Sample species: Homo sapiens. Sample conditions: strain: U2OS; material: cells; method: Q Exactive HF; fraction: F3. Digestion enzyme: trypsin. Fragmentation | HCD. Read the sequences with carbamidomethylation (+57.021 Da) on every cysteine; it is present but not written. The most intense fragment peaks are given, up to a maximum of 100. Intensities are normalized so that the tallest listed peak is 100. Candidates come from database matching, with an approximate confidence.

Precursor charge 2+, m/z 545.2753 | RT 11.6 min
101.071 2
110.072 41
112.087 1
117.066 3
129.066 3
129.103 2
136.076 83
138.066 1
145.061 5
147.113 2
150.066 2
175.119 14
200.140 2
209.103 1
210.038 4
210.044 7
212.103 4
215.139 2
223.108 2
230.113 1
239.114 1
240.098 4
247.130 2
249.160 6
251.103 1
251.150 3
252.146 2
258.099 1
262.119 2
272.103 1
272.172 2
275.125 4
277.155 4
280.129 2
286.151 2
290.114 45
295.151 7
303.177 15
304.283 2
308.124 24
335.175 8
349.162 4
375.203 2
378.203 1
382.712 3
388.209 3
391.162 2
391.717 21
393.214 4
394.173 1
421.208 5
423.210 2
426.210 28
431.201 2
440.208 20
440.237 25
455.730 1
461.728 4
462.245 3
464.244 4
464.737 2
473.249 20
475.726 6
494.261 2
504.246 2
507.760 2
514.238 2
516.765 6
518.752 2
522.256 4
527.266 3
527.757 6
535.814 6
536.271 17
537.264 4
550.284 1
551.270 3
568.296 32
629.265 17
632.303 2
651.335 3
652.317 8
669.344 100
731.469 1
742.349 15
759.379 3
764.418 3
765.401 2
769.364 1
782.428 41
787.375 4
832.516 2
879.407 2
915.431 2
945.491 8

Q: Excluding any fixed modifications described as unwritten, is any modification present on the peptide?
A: Nope.

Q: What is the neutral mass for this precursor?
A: By the relation M = (m/z − 1.00728) × 2, M is 1088.536 Da.

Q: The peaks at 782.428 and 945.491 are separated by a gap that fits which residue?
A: Peak-to-peak difference 163.063; matches tyrosine (Y), residue mass 163.063.

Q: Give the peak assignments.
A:
y1: 175.119
y2: 303.177
y3: 440.237
y4: 568.296
y5: 669.344
y5++: 335.175
y6: 782.428
y6++: 391.717
y7: 945.491
y7++: 473.249
y8++: 516.765
b2: 145.061
b3: 308.124
b4: 421.208
b5: 522.256
b7: 787.375
b8: 915.431
y2-NH3: 286.151
y3-NH3: 423.210
y4-H2O: 550.284
y4-NH3: 551.270
y5-H2O: 651.335
y5-NH3: 652.317
y6-H2O: 764.418
y6-NH3: 765.401
y6-H2O++: 382.712
y7-H2O++: 464.244
y7-NH3++: 464.737
y8-H2O++: 507.760
b3-H2O: 290.114
b5-H2O: 504.246
b6-H2O: 632.303
b7-H2O: 769.364
a2: 117.066
a3: 280.129
a4: 393.214
a5: 494.261
a7: 759.379
p-H2O++: 536.271
TQ-H2O internal: 212.103
LT internal: 215.139
SY-CO internal: 223.108
TQ internal: 230.113
YL-CO internal: 249.160
SY internal: 251.103
YL internal: 277.155
YLT internal: 378.203
immonium Q: 101.071
immonium H: 110.072
immonium R-NH3: 112.087
immonium Y: 136.076

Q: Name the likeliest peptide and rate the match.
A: GSYLTQHQR (prob. 0.99)

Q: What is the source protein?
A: Zinc finger protein 519 (ZNF519, Q8TB69), residues 332 to 340.

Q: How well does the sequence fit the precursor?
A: A theoretical m/z of 545.2754 puts the error at -0.2 ppm.

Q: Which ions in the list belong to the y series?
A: y1, y2, y3, y4, y5, y6, y7 and y8.